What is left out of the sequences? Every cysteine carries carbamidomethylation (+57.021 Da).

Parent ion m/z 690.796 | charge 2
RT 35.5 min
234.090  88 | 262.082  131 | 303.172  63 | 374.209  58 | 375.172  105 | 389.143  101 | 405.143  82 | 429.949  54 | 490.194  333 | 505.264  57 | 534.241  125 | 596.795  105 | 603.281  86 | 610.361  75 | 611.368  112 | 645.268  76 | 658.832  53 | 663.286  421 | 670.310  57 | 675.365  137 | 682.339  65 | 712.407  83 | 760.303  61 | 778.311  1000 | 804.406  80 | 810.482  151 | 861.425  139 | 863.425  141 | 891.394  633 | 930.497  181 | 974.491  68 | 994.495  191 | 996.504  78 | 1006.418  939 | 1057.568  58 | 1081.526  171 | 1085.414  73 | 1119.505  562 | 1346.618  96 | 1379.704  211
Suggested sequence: TCLDIDECAAGR
Chance of being right: 99%
Chemical formula: C53H89N17O22S2
Theoretical neutral mass: 1379.5810 Da
Intensity explained: 64%
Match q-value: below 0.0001
Neutral mass: 1379.577 Da
Residues the ladder does not order: T1-C2, A10-R12
Ions assigned:
303.172: y(3)
374.209: y(4)
534.241: y(5)
663.286: y(6)
778.311: y(7)
891.394: y(8)
1006.418: y(9)
1119.505: y(10)
262.082: b(2)
375.172: b(3)
490.194: b(4)
603.281: b(5)
645.268: y(6)-H2O
760.303: y(7)-H2O
234.090: a(2)

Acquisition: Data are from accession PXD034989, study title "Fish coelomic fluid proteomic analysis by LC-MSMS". Whole fluids stacked on NuPAGE gel and in-gel trypsin digested; HPLC fractions digested in solution. nanoLC on Aurora C18 column with 120 min (fluids) or 40 min (fractions) gradient, timsTOF Pro PASEF DDA. Enzyme: trypsin. The instrument used was timsTOF Pro.